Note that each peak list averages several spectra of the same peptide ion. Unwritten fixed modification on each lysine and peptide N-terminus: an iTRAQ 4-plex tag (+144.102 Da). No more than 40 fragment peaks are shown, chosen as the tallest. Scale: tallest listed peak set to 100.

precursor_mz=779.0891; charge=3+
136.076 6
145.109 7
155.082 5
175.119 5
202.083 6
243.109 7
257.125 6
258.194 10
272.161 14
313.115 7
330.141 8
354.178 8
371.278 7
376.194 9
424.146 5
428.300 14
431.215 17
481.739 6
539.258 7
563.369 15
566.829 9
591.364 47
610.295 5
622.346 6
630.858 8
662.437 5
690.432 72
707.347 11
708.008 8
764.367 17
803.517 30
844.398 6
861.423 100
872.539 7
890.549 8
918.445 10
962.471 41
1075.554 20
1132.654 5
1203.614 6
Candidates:
1) IIGYVISNQQITPGPAYSNR (prob. 0.99)
Elemental formula: C102[13C]3H167N28[15N]O31
Theoretical neutral mass: 2334.2454 Da
Peaks accounted for: {"175.119": "y1", "376.194": "y3", "539.258": "y4", "610.295": "y5", "707.347": "y6", "354.178": "y6 2+", "764.367": "y7", "861.423": "y8", "431.215": "y8 2+", "962.471": "y9", "481.739": "y9 2+", "1075.554": "y10", "1203.614": "y11", "258.194": "b1", "371.278": "b2", "428.300": "b3", "591.364": "b4", "690.432": "b5", "803.517": "b6", "890.549": "b7", "1132.654": "b9", "844.398": "y8-NH3", "872.539": "b7-H2O", "563.369": "a4", "662.437": "a5", "155.082": "int(PG)", "202.083": "int(SN)", "243.109": "int(NQ)", "257.125": "int(QQ)", "330.141": "int(SNQ)", "136.076": "Imm-Y", "145.109": "whole tag"}

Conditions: The sample derives from Plasmodium falciparum. Fragmented by HCD.